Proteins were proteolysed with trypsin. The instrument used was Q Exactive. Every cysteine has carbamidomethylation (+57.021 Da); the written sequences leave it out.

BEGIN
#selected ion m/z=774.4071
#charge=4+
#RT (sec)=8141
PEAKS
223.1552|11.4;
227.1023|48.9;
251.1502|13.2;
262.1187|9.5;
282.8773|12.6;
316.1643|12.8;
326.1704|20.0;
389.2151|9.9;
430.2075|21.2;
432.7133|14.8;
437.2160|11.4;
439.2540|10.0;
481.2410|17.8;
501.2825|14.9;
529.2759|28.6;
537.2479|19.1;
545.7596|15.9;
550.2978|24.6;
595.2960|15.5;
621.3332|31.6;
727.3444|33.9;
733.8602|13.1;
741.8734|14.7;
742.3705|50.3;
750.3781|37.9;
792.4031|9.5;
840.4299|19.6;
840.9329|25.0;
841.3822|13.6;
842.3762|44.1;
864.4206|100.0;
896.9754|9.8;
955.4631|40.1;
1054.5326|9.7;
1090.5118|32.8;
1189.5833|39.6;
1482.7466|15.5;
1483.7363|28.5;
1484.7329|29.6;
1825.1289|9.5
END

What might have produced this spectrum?
1. HIADLAENPEVILPVPAFNVIN(+0.98)GGSHAGNK - near certain, 98%

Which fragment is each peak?
389.2151 y4
727.3444 y8
842.3762 y9
955.4631 y10
1054.5326 y11
1483.7363 y15
742.3705 y15^2
840.4299 y17^2
896.9754 y18^2
251.1502 b2
437.2160 b4
550.2978 b5
621.3332 b6
750.3781 b7
864.4206 b8
432.7133 b8^2
481.2410 b9^2
1090.5118 b10
545.7596 b10^2
1189.5833 b11
595.2960 b11^2
733.8602 y15-17^2
537.2479 b10-17^2
223.1552 a2
227.1023 internal-PE
262.1187 internal-FN
316.1643 internal-PAF
326.1704 internal-PEV
430.2075 internal-PAFN
439.2540 internal-PEVI
529.2759 internal-PAFNV
840.9329 y17^2+i
1484.7329 y15+i

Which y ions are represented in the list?
y4, y8, y9, y10, y11, y15, y17 and y18.

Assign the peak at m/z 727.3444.
The peak at m/z 727.3444 is the ion y8, which here means the last 8 residues (GGSHAGNK), charge 1+.

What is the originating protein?
phosphopyruvate hydratase (eno1b, A0A671XLB5), residues 182 to 211.

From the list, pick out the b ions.
b2, b4, b5, b6, b7, b8, b9, b10 and b11.